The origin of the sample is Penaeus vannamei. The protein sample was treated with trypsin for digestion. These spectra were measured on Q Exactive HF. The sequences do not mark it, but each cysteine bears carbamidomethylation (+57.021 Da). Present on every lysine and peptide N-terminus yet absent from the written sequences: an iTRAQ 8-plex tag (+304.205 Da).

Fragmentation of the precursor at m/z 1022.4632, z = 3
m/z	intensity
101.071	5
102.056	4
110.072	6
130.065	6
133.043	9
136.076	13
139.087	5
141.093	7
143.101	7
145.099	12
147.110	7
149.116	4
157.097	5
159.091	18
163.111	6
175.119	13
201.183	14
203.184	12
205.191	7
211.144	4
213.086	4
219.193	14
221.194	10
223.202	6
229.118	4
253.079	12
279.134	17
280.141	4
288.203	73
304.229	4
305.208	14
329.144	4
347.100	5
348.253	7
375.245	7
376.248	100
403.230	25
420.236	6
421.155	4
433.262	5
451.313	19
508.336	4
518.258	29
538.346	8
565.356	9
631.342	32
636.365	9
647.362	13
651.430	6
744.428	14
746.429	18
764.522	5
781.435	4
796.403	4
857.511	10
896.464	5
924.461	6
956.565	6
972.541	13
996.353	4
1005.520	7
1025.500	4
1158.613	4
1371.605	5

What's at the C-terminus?
R, that is, arginine.

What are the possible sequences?
APYCQTCGECFDNWDLILN[Deamidated]DLR
Posterior probability: 0.99

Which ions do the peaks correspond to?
{"101.071": "imm Q", "102.056": "imm E", "133.043": "imm C(cam)", "136.076": "imm Y", "159.091": "imm W", "175.119": "y1", "229.118": "internal DL", "288.203": "y2", "347.100": "internal CGE", "348.253": "a1", "376.248": "b1", "403.230": "y3", "421.155": "internal PYC", "518.258": "y4", "631.342": "y5", "636.365": "b3", "744.428": "y6", "796.403": "b4", "857.511": "y7", "896.464": "a5", "924.461": "b5", "972.541": "y8", "1025.500": "b6", "1158.613": "y9", "1371.605": "b9"}

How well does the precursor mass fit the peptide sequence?
m/z calculated: 1022.4630. Resulting error: +0.2 ppm.

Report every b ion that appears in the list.
b1, b3, b4, b5, b6 and b9.